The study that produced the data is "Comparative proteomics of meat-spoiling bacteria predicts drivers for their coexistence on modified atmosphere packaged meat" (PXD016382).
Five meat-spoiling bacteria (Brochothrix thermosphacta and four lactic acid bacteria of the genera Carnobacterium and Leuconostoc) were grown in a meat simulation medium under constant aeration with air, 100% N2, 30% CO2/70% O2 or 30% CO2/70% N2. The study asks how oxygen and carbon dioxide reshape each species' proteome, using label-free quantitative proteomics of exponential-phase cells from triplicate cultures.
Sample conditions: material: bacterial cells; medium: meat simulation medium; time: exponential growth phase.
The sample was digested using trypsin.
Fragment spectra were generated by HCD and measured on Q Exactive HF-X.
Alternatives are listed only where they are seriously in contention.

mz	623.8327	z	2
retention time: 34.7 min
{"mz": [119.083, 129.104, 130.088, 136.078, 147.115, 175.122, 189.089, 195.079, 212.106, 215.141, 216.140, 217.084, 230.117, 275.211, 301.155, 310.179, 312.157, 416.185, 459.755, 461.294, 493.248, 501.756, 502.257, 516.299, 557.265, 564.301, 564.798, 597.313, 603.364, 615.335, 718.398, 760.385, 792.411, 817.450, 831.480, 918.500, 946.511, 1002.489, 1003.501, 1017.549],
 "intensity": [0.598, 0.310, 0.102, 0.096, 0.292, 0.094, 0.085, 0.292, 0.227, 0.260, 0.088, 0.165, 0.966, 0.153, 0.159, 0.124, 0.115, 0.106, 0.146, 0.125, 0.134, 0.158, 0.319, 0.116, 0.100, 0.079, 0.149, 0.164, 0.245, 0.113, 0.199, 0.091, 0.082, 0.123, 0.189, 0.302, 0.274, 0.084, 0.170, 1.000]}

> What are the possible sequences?
#1 TQADIDAAWKK	firm, 99%

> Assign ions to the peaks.
129.104 y1-H2O+
130.088 y1-NH3+
147.115 y1+
212.106 b2-H2O+
230.117 b2+
275.211 y2+
301.155 b3+
416.185 b4+
461.294 y3+
564.301 y10-H2O++
564.798 y10-NH3++
603.364 y5+
718.398 y6+
831.480 y7+
946.511 y8+
1017.549 y9+